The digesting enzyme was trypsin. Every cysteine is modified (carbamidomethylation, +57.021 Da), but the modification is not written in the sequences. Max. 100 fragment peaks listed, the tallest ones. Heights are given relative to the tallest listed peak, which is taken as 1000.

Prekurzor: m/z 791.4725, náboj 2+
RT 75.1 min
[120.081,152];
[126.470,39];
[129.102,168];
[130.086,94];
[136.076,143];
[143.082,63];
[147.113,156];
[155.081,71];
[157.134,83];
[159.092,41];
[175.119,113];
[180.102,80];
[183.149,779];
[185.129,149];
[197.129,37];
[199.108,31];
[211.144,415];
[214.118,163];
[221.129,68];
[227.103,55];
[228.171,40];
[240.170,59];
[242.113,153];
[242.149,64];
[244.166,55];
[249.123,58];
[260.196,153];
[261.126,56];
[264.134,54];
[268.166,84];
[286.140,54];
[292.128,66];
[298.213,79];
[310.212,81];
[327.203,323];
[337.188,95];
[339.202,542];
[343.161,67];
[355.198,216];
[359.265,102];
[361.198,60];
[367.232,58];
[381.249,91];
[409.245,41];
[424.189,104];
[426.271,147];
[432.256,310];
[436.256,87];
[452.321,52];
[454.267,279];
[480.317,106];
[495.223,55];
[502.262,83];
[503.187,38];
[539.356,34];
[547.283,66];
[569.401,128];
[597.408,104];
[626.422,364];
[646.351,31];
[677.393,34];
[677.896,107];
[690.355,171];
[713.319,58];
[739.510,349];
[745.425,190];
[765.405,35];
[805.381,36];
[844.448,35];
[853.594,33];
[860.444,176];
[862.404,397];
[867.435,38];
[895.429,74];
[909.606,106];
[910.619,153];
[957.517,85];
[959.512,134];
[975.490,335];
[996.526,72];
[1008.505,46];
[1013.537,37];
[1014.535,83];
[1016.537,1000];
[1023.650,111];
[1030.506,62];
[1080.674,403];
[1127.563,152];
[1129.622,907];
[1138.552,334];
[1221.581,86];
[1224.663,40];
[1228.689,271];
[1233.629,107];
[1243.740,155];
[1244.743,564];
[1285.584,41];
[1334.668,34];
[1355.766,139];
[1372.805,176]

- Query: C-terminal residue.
  Lysine, written K.

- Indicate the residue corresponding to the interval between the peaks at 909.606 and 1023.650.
  With a residue mass of 114.043, asparagine (N) matches the gap of 114.044.

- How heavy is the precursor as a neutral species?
  1580.930 Da, i.e. (m/z − 1.00728) × 2.

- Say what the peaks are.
  147.113	y1
260.196	y2
359.265	y3
569.401	y5
626.422	y6
739.510	y7
909.606	y9
1023.650	y10
1080.674	y11
1243.740	y12
211.144	b2
339.202	b3
502.262	b4
1013.537	b10
129.102	y1-H2O
130.086	y1-NH3
677.896	y13-NH3++
713.319	b7-NH3
183.149	a2
268.166	LGP internal
310.212	PIV internal
367.232	GPIV internal
381.249	ILGP internal
136.076	immonium Y

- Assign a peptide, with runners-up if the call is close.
  PLQYGNGILGPIVIK (99%)

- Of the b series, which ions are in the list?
  b2, b3, b4 and b10.